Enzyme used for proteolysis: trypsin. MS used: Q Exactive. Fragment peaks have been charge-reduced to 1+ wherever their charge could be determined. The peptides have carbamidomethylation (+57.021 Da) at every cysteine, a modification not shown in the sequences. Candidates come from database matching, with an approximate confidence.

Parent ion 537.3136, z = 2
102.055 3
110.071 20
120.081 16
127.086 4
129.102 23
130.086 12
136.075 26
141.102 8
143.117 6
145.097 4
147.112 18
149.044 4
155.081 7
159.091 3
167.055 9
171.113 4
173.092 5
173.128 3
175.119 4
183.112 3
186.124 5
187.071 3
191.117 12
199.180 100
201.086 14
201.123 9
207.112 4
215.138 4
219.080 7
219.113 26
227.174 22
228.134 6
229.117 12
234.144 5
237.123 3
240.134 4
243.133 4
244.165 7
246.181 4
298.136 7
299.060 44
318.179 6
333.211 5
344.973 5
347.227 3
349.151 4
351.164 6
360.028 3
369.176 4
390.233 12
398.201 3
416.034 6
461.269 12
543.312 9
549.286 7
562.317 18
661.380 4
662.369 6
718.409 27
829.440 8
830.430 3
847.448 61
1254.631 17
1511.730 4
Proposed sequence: IIEGVTAGSVK
Conf.: 99%
Elemental formula: C47H84N12O16
Calculated monoisotopic mass: 1072.6128 Da
Mass error: -0.2 ppm
Cleavages seen: 9 of 10
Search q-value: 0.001
Measured neutral mass: 1072.613 Da
Labelled peaks: 102.055 is E immonium, 129.102 is y1-H2O, 130.086 is y1-NH3, 145.097 is internal TA-CO, 147.112 is y1, 155.081 is internal TA-H2O, 173.092 is internal TA, 173.128 is internal VT-CO, 183.112 is internal VT-H2O, 187.071 is internal EG, 199.180 is a2, 201.123 is internal VT, 215.138 is internal IE-CO, 227.174 is b2, 243.133 is internal IE, 246.181 is y2, 333.211 is y3, 390.233 is y4, 461.269 is y5, 562.317 is y6, 661.380 is y7, 718.409 is y8, 829.440 is y9-H2O, 830.430 is y9-NH3, 847.448 is y9